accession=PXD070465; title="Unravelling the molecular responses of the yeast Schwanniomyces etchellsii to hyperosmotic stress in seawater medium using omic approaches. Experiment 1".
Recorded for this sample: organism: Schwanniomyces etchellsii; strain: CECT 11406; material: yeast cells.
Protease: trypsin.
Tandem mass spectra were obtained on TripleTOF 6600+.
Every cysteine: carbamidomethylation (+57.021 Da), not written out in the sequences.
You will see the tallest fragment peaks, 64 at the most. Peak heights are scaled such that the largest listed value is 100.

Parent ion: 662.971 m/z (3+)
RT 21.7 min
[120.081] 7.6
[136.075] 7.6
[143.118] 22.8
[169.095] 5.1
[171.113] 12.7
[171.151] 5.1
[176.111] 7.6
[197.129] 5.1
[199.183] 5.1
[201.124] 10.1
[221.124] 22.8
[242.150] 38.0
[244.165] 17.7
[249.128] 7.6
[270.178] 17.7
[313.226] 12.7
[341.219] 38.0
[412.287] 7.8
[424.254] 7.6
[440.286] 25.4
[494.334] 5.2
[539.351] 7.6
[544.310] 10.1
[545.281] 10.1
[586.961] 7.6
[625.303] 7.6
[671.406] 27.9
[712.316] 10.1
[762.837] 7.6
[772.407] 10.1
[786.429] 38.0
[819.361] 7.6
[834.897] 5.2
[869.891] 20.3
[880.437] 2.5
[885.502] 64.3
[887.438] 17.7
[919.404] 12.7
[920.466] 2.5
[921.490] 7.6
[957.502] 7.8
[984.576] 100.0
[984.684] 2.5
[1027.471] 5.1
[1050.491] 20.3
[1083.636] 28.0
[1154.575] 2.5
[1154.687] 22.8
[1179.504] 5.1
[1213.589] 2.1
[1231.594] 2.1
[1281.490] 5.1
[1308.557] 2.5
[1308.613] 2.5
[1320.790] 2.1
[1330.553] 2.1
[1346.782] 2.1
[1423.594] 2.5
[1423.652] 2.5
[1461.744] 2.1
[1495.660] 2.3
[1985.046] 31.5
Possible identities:
* FTTLTDEEYDDLYHPK, probability 99%
Chemical formula: C90H127N19O32 | Calculated monoisotopic mass: 1985.8895 Da | Matched intensity: 19% | Bond coverage: 10 of 15 | Neutral mass: 1985.891 Da
Assignments:
m/z 120.081: imm(F)
m/z 136.075: imm(Y)
m/z 244.165: y2
m/z 249.128: b2
m/z 712.316: y11++
m/z 762.837: y12++
m/z 772.407: y6
m/z 819.361: y13++
m/z 869.891: y14++
m/z 887.438: y7
m/z 919.404: b8-H2O
m/z 1050.491: y8
m/z 1308.557: y10
m/z 1330.553: b11
m/z 1423.594: y11